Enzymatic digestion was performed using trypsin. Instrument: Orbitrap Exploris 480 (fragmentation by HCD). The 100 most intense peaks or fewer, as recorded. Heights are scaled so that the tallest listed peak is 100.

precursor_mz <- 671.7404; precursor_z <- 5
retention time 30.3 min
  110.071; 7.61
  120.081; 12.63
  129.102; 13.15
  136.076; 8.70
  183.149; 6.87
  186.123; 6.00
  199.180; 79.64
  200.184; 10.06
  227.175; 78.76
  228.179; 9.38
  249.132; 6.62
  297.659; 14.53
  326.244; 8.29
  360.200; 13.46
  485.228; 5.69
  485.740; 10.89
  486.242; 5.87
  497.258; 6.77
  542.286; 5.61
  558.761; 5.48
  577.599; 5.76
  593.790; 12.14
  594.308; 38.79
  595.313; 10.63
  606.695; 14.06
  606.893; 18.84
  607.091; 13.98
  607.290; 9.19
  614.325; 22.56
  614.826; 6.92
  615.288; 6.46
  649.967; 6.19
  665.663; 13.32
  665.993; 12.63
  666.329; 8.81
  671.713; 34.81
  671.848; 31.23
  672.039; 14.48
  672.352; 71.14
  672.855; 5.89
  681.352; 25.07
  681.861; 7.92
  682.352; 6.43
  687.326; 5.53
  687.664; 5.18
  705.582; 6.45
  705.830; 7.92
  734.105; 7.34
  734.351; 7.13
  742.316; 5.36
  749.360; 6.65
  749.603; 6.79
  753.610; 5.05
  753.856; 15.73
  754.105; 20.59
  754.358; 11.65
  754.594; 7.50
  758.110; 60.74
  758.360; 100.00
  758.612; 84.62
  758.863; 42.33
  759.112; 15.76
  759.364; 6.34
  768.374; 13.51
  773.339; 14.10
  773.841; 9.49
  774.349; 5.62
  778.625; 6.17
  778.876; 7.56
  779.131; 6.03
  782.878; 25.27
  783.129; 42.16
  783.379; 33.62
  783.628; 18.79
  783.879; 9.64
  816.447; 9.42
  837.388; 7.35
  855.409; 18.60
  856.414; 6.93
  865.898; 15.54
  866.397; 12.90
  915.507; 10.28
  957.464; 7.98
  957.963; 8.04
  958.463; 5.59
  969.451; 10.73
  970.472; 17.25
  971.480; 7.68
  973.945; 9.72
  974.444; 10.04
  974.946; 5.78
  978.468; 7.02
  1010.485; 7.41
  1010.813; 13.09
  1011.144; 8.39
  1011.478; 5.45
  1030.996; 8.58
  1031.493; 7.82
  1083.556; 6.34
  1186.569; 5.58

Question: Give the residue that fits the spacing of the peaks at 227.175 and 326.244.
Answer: A gap of 99.069 fits valine (V), residue mass 99.068.

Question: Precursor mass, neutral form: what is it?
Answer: That works out to 3353.666 Da: (m/z − 1.00728) × 5.

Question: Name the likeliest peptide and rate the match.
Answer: LIVPLNMRDGSVICIGKGNEEFNSSSPHGAGR
Certainty: 0.99

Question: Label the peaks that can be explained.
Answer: 110.07 = imm. H | 120.08 = imm. F | 199.18 = a2 | 200.18 = a2 isotope | 227.18 = b2 | 228.18 = b2 isotope | 249.13 = y5++ | 297.66 = y6++ | 326.24 = b3 | 360.20 = y4 | 485.23 = y10++ | 497.26 = y5 | 558.76 = y11++ | 577.60 = y17+++ | 594.31 = y6 | 595.31 = y6 isotope | 606.70 = y29^5 | 606.89 = y29^5 isotope | 607.09 = y29^5 2nd isotope | 607.29 = y29^5 3rd isotope | 615.29 = y18+++ | 687.33 = y20+++ | 687.66 = y20+++ isotope | 749.36 = y22+++ | 768.37 = y8 | 773.34 = y15++ | 773.84 = y15++ isotope | 774.35 = y15++ 2nd isotope | 837.39 = y16++ | 855.41 = y9 | 856.41 = y9 isotope | 865.90 = y17++ | 866.40 = y17++ isotope | 969.45 = y10 | 973.95 = y19++ | 974.44 = y19++ isotope | 974.95 = y19++ 2nd isotope | 1010.49 = y29+++ | 1010.81 = y29+++ isotope | 1011.14 = y29+++ 2nd isotope | 1011.48 = y29+++ 3rd isotope